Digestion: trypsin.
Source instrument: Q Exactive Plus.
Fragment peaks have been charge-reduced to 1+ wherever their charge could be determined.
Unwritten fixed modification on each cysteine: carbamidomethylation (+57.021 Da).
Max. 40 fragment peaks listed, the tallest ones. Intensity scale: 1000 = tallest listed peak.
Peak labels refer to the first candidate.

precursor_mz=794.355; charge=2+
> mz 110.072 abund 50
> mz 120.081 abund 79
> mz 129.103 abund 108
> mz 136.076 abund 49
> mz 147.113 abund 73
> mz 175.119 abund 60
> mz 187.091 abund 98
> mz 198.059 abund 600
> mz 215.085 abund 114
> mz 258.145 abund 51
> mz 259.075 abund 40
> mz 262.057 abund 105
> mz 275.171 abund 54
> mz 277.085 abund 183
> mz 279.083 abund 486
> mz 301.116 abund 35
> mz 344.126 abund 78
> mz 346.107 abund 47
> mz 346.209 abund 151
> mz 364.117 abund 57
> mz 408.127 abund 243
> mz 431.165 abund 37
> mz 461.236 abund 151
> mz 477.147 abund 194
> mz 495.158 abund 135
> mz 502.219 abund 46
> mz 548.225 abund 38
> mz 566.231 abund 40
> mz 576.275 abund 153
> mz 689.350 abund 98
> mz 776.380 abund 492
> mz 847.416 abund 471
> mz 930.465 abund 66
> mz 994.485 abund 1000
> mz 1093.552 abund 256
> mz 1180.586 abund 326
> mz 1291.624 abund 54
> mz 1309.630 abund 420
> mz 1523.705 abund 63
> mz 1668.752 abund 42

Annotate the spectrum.
120.081 = Imm-F, 129.103 = y1-H2O, 147.113 = y1, 215.085 = b2-CH4SO, 258.145 = y2-NH3, 259.075 = internal M(+15.99)E-H2O, 275.171 = y2, 277.085 = internal M(+15.99)E, 279.083 = b2, 344.126 = b3-CH4SO, 346.107 = internal M(+15.99)ES-H2O, 346.209 = y3, 364.117 = internal M(+15.99)ES, 408.127 = b3, 461.236 = y4, 477.147 = b4-H2O, 495.158 = b4, 689.350 = y6, 776.380 = y7, 847.416 = y8, 994.485 = y9, 1093.552 = y10, 1180.586 = y11, 1291.624 = y12-H2O, 1309.630 = y12

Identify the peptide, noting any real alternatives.
MM(+15.99)ESVFASLDDAQK
Reliability: strong, 85%
Alternative assignments: M(+15.99)MESVFASLDDAQK - very weak, 15%
The doubt is over which residue is modified.

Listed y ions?
y1, y2, y3, y4, y6, y7, y8, y9, y10, y11 and y12.